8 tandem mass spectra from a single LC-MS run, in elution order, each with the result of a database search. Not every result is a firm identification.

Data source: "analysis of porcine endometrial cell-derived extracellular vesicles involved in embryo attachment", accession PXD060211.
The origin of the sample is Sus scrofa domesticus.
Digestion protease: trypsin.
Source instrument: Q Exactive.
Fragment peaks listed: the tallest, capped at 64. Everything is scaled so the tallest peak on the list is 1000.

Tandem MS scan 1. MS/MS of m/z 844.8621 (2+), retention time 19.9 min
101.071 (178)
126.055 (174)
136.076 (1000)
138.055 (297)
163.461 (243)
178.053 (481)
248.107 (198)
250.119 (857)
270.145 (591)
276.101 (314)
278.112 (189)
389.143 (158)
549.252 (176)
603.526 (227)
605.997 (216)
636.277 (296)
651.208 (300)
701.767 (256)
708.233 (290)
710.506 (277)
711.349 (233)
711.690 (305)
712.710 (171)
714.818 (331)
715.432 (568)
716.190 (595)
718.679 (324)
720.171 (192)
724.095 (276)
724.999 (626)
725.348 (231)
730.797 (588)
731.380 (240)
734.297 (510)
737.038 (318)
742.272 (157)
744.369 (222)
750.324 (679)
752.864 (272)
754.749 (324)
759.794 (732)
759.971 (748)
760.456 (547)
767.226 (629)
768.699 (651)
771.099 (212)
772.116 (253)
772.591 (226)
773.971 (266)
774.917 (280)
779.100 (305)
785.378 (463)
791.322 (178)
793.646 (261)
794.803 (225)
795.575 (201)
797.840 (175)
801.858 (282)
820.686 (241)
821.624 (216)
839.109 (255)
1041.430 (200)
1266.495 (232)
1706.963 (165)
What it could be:
1. NYQQNYQNSESGEK: fair
Observed mass: 1687.710 Da
What each peak is:
* 549.252 = y5
* 636.277 = y6
* 750.324 = y7
* 1041.430 = y9
* 278.112 = b2
* 1266.495 = y11-NH3
* 389.143 = b3-NH3
* 250.119 = a2
* 101.071 = imm. Q
* 136.076 = imm. Y

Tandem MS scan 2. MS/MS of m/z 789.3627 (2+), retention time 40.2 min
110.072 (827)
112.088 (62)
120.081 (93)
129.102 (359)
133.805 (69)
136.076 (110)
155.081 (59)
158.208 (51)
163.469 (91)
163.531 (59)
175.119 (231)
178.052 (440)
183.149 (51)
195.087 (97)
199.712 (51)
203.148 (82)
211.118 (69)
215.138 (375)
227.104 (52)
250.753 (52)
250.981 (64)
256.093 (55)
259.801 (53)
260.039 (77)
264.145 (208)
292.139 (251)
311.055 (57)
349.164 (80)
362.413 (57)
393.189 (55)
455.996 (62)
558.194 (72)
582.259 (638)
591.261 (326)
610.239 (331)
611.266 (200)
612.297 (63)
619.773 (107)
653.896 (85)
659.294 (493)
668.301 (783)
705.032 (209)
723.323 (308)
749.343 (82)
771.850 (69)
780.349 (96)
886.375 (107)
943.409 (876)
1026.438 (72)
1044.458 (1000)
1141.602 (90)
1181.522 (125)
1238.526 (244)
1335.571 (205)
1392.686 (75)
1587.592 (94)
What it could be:
1. ELPGHTGYLSC[+71.0371]C[+71.0371]R: good
Observed mass: 1576.711 Da
What each peak is:
* 175.119 = y1
* 349.164 = y2
* 610.239 = y4
* 723.323 = y5
* 886.375 = y6
* 943.409 = y7
* 1044.458 = y8
* 1181.522 = y9
* 591.261 = y9²⁺
* 1238.526 = y10
* 619.773 = y10²⁺
* 1335.571 = y11
* 668.301 = y11²⁺
* 1026.438 = y8-H2O
* 582.259 = y9-H2O²⁺
* 611.266 = y10-NH3²⁺
* 659.294 = y11-H2O²⁺
* 215.138 = a2
* 780.349 = prec-H2O²⁺
* 155.081 = internal PG
* 195.087 = internal GH
* 292.139 = internal PGH
* 393.189 = internal PGHT
* 110.072 = imm. H
* 112.088 = imm. R-NH3
* 136.076 = imm. Y

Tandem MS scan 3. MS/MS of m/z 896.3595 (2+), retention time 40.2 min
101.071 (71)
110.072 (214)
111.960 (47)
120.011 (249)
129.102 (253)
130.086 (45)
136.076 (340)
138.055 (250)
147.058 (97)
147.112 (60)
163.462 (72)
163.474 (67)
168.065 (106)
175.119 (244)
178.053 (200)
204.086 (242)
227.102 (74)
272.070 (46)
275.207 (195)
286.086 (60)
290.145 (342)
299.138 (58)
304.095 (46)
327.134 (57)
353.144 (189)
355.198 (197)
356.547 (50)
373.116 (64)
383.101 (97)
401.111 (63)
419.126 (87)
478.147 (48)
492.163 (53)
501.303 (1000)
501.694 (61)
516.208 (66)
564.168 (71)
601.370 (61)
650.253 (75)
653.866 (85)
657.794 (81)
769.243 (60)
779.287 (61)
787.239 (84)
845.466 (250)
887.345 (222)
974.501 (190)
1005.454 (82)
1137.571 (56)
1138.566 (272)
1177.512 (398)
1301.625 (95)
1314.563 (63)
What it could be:
1. EC[+71.0371]C[+71.0371]HGDLLEC[+71.0371]ADDR: good
Observed mass: 1790.704 Da
What each peak is:
* 175.119 = y1
* 290.145 = y2
* 650.253 = y5
* 779.287 = y6
* 1005.454 = y8
* 1177.512 = y10
* 1314.563 = y11
* 657.794 = y11²⁺
* 304.095 = b2
* 478.147 = b3
* 787.239 = b6
* 286.086 = b2-H2O
* 769.243 = b6-H2O
* 887.345 = prec-H2O²⁺
* 110.072 = imm. H

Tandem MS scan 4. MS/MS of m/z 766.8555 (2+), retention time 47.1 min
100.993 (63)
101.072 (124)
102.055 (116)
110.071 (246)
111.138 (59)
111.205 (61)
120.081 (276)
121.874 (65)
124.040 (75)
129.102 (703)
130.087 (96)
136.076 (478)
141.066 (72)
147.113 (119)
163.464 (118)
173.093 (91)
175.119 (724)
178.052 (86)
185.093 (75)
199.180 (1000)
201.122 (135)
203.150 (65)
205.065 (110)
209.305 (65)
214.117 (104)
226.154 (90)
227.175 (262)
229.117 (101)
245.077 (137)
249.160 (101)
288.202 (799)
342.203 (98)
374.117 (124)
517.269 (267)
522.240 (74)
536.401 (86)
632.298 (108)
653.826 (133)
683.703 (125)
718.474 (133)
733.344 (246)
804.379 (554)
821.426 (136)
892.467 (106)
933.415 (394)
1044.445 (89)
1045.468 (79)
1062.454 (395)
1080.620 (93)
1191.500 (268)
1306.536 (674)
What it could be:
1. LLDEEEATDNDLR: firm
Formula: C62H101N17O28
Explained intensity: 61%
Observed mass: 1531.696 Da
Residues whose order the peaks leave open: N10-D11
What each peak is:
* 175.119 = y1
* 288.202 = y2
* 517.269 = y4
* 632.298 = y5
* 733.344 = y6
* 804.379 = y7
* 933.415 = y8
* 1062.454 = y9
* 1191.500 = y10
* 1306.536 = y11
* 227.175 = b2
* 342.203 = b3
* 1044.445 = y9-H2O
* 199.180 = a2
* 173.093 = internal AT
* 201.122 = internal LD-CO
* 229.117 = internal LD
* 245.077 = internal DE
* 374.117 = internal DEE
* 102.055 = imm. E

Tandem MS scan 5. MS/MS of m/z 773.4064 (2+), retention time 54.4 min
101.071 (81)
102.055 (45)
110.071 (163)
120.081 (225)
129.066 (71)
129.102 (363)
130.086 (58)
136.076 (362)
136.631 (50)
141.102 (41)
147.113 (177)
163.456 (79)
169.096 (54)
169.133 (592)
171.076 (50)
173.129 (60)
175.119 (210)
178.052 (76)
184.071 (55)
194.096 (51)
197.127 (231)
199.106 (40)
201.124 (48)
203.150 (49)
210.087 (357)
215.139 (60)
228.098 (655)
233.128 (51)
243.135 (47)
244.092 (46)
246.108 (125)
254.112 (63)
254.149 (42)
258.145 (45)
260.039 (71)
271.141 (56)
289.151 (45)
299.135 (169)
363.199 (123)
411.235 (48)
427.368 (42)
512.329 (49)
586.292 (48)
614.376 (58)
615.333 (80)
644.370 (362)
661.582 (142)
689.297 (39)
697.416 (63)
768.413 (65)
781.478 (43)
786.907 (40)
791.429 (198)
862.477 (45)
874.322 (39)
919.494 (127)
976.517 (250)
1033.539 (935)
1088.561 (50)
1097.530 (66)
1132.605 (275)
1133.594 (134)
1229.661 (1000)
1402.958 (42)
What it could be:
1. GSTAPVGGGAFPAISTR: firm
Formula: C67H108N20O22
Explained intensity: 62%
Observed mass: 1544.798 Da
Residues whose order the peaks leave open: G1-T3, A10-F11, P12-I14, S15-T16
What each peak is:
* 175.119 = y1
* 363.199 = y3
* 644.370 = y6
* 862.477 = y8
* 919.494 = y9
* 976.517 = y10
* 1033.539 = y11
* 1132.605 = y12
* 1229.661 = y13
* 615.333 = y13²⁺
* 246.108 = b3
* 228.098 = b3-H2O
* 299.135 = b4-H2O
* 101.071 = internal GA-CO
* 129.066 = internal GA
* 141.102 = internal AP-CO
* 169.096 = internal AP
* 169.133 = internal PV-CO
* 173.129 = internal IS-CO
* 197.127 = internal PV
* 201.124 = internal IS
* 254.149 = internal PVG
* 271.141 = internal VGGG
* 120.081 = imm. F

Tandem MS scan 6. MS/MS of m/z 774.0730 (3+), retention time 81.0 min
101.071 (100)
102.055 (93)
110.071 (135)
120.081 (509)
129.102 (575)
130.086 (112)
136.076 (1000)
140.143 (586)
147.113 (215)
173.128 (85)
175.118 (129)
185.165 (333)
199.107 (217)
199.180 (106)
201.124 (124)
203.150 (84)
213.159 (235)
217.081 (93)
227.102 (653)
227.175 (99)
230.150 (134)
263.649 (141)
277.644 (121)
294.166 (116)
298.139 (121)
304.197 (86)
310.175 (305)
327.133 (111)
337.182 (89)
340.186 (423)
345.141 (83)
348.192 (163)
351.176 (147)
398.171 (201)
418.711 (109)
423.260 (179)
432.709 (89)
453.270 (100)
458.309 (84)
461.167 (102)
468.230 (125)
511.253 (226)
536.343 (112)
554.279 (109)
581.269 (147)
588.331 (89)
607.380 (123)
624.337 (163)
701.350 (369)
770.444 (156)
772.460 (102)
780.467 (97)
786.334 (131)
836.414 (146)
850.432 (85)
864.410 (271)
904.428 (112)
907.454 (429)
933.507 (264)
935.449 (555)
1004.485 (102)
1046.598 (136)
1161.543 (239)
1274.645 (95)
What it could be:
1. RHPYFYAPELLYYAIIYK: good
Formula: C117H162N24O26
Explained intensity: 73%
Observed mass: 2319.197 Da
Residues whose order the peaks leave open: R1-H2, P3-Y4, P8-E9
What each peak is:
* 147.113 = y1
* 310.175 = y2
* 423.260 = y3
* 536.343 = y4
* 607.380 = y5
* 304.197 = y5²⁺
* 770.444 = y6
* 933.507 = y7
* 1046.598 = y8
* 294.166 = b2
* 554.279 = b4
* 277.644 = b4²⁺
* 701.350 = b5
* 351.176 = b5²⁺
* 864.410 = b6
* 432.709 = b6²⁺
* 935.449 = b7
* 468.230 = b7²⁺
* 1161.543 = b9
* 581.269 = b9²⁺
* 1274.645 = b10
* 129.102 = y1-H2O
* 130.086 = y1-NH3
* 836.414 = a6
* 907.454 = a7
* 199.107 = internal PE-CO
* 199.180 = internal LL-CO
* 227.102 = internal PE
* 227.175 = internal LL
* 298.139 = internal APE
* 327.133 = internal YY
* 340.186 = internal PEL
* 348.192 = internal YAI
* 398.171 = internal YYA
* 453.270 = internal PELL
* 511.253 = internal LYYA
* 102.055 = imm. E
* 110.071 = imm. H
* 120.081 = imm. F
* 136.076 = imm. Y

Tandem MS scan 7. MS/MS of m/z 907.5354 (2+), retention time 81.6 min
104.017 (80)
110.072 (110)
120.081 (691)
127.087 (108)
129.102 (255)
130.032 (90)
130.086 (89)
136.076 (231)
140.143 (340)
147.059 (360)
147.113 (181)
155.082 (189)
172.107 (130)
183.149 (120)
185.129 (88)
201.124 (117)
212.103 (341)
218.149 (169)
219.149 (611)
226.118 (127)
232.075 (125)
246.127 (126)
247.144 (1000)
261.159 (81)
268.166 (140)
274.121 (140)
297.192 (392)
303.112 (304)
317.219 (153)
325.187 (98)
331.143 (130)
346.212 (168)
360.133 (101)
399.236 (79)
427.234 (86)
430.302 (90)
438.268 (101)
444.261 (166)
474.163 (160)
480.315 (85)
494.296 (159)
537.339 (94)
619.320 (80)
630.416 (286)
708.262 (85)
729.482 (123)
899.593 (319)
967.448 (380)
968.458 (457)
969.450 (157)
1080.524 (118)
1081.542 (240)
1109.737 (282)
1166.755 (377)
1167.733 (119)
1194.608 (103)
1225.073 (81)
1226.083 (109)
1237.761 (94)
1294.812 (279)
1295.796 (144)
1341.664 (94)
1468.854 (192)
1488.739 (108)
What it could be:
1. VFVC[+71.0371]GAGPIGLVSLLVAK: good
Observed mass: 1813.056 Da
What each peak is:
* 147.113 = y1
* 218.149 = y2
* 317.219 = y3
* 430.302 = y4
* 630.416 = y6
* 729.482 = y7
* 899.593 = y9
* 1109.737 = y11
* 1166.755 = y12
* 1294.812 = y14
* 1468.854 = y15
* 247.144 = b2
* 346.212 = b3
* 129.102 = y1-H2O
* 130.086 = y1-NH3
* 201.124 = y2-NH3
* 219.149 = a2
* 127.087 = internal GP-CO
* 155.082 = internal GP
* 226.118 = internal AGP
* 232.075 = internal C[+71.0371]G
* 246.127 = internal VC[+71.0371]-CO
* 268.166 = internal GPI
* 274.121 = internal VC[+71.0371]
* 303.112 = internal C[+71.0371]GA
* 325.187 = internal GPIG
* 331.143 = internal VC[+71.0371]G
* 360.133 = internal C[+71.0371]GAG
* 480.315 = internal PIGLV
* 120.081 = imm. F

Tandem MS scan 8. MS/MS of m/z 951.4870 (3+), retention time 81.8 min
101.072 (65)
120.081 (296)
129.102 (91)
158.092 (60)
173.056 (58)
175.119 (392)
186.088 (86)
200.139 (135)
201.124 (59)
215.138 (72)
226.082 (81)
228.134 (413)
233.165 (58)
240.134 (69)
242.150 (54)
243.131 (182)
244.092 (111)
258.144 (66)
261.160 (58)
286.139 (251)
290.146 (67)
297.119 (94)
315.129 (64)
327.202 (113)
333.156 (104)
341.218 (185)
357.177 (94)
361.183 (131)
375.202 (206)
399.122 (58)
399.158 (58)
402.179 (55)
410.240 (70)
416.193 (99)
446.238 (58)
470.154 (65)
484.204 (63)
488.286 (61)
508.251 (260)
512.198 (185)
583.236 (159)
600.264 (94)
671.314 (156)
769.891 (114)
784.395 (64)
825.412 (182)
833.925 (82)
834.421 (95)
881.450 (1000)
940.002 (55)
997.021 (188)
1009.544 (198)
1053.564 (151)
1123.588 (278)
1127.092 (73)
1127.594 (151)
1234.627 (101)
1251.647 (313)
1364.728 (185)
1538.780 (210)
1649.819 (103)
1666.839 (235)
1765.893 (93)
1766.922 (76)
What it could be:
1. GDLENAFLNLVQC[+71.0371]IQNKPLYFADR: good
Observed mass: 2851.439 Da
What each peak is:
* 175.119 = y1
* 290.146 = y2
* 361.183 = y3
* 508.251 = y4
* 671.314 = y5
* 784.395 = y6
* 881.450 = y7
* 1009.544 = y8
* 1123.588 = y9
* 1251.647 = y10
* 1364.728 = y11
* 1538.780 = y12
* 769.891 = y12²⁺
* 1666.839 = y13
* 833.925 = y13²⁺
* 1765.893 = y14
* 940.002 = y15²⁺
* 997.021 = y16²⁺
* 1053.564 = y17²⁺
* 1127.092 = y18²⁺
* 173.056 = b2
* 286.139 = b3
* 600.264 = b6
* 158.092 = y1-NH3
* 1234.627 = y10-NH3
* 1649.819 = y13-NH3
* 825.412 = y13-NH3²⁺
* 512.198 = b5-NH3
* 583.236 = b6-NH3
* 258.144 = a3
* 186.088 = internal NA
* 200.139 = internal LN-CO
* 215.138 = internal LE-CO
* 226.082 = internal EN-H2O
* 228.134 = internal LN
* 233.165 = internal FL-CO
* 242.150 = internal IQ
* 243.131 = internal LE
* 244.092 = internal EN
* 261.160 = internal FL
* 297.119 = internal ENA-H2O
* 315.129 = internal ENA
* 327.202 = internal NLV
* 333.156 = internal NAF
* 341.218 = internal LNL
* 357.177 = internal LEN
* 375.202 = internal FLN
* 402.179 = internal VQC[+71.0371]
* 416.193 = internal QC[+71.0371]I
* 446.238 = internal NAFL
* 488.286 = internal FLNL
* 101.072 = imm. Q
* 120.081 = imm. F
* 834.421 = y13²⁺ M+1
* 1127.594 = y18²⁺ M+1